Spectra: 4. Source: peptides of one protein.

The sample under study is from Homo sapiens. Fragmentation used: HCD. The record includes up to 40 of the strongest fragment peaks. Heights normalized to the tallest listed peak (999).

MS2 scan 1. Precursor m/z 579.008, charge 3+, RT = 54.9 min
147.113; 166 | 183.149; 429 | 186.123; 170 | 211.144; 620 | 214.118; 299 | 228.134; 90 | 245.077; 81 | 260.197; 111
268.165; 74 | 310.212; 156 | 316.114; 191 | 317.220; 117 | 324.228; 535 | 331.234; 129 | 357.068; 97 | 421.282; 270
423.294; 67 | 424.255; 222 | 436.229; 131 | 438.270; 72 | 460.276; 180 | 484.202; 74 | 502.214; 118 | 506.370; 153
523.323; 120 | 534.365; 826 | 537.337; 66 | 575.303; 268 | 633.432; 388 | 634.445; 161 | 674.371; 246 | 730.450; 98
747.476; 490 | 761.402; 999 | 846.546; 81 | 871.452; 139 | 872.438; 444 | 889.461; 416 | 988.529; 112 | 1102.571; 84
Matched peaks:
mz,ion
147.11,y1
260.20,y2
331.23,y3
460.28,y4
575.30,y5
674.37,y6
761.40,y7
889.46,y8
988.53,y9
1102.57,y10
211.14,b2
324.23,b3
421.28,b4
534.37,b5
633.43,b6
747.48,b7
846.55,b8
871.45,y8-H2O
872.44,y8-NH3
436.23,y8-H2O++
730.45,b7-NH3
183.15,a2
506.37,a5
186.12,int(VN-CO)
214.12,int(VN)
228.13,int(VQ)
245.08,int(DE)
310.21,int(PIV)
316.11,int(DEA)
423.29,int(LPIV)
424.26,int(PIVN)
523.32,int(PIVNV)
Best candidate: PILPIVNVQSVDEAIK - 90%

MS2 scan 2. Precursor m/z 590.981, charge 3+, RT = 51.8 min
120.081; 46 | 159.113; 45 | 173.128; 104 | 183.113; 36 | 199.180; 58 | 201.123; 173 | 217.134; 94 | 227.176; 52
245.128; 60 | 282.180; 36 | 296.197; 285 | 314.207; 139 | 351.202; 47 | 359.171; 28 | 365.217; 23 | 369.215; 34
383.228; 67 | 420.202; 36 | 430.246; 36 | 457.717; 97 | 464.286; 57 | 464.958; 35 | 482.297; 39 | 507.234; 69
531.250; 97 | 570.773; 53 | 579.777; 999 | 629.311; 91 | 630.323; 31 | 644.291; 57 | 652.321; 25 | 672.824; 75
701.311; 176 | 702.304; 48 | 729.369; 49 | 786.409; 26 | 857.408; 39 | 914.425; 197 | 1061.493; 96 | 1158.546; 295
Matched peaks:
mz,ion
420.20,y4
507.23,y5
644.29,y6
701.31,y7
857.41,y9
914.43,y10
457.72,y10++
1061.49,y11
531.25,y11++
1158.55,y12
579.78,y12++
629.31,y13++
672.82,y14++
729.37,y15++
201.12,b2
314.21,b3
570.77,y12-H2O++
183.11,b2-H2O
296.20,b3-H2O
173.13,a2
199.18,int(LL-CO)
217.13,int(PF-CO)
227.18,int(LL)
245.13,int(PF)
359.17,int(PFGG)
120.08,imm F
Best candidate: ISLLSVPFGGVGHSGMGR - 99%

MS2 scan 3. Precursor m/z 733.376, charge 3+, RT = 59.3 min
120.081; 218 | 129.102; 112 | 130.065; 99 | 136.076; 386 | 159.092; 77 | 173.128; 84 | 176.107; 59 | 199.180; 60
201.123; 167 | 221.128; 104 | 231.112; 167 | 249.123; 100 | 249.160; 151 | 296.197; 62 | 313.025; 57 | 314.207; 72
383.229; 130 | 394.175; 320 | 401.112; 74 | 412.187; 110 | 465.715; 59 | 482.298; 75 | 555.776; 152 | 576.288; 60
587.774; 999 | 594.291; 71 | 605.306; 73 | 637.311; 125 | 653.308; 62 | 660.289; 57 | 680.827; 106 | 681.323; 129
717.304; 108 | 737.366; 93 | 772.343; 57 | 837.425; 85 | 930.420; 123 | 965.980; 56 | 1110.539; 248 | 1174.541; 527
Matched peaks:
mz,ion
660.29,y6
717.30,y7
930.42,y10
465.72,y10++
1174.54,y12
587.77,y12++
637.31,y13++
680.83,y14++
737.37,y15++
837.43,y17++
249.12,b2
412.19,b3
653.31,y7-CH4SO
1110.54,y12-CH4SO
555.78,y12-CH4SO++
605.31,y13-CH4SO++
231.11,b2-H2O
394.18,b3-H2O
594.29,b5-H2O
221.13,a2
173.13,int(IS-CO)
201.12,int(IS)
296.20,int(ISL-H2O)
314.21,int(ISL)
120.08,imm F
136.08,imm Y
681.32,y14++ 13C
Best candidate: FTYISLLSVPFGGVGHSGM[Oxidation]GR - 99%

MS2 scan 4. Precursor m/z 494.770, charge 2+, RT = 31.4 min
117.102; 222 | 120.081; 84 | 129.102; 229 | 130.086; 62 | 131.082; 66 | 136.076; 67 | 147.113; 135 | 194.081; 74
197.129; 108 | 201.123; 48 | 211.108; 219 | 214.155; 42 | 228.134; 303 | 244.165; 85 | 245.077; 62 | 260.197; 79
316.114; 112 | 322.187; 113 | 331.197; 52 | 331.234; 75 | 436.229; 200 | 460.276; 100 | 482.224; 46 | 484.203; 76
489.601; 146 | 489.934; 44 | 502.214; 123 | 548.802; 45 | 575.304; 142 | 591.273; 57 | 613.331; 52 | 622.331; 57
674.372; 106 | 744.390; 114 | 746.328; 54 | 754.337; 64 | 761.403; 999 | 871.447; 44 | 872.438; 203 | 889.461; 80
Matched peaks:
mz,ion
147.11,y1
260.20,y2
331.23,y3
460.28,y4
575.30,y5
674.37,y6
761.40,y7
889.46,y8
228.13,b2
129.10,y1-H2O
130.09,y1-NH3
871.45,y8-H2O
872.44,y8-NH3
436.23,y8-H2O++
211.11,b2-NH3
245.08,int(DE)
316.11,int(DEA)
Best candidate: VQSVDEAIK - 99%

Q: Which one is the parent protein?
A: Aldehyde dehydrogenase family 3 member B2 (ALDH3B2, P48448).

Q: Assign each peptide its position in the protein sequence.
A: PILPIVNVQSVDEAIK (257-272), VQSVDEAIK (264-272), FTYISLLSVPFGGVGHSGMGR (311-331), ISLLSVPFGGVGHSGMGR (314-331).

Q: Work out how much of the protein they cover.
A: Of 385 residues, they cover 37 (10%).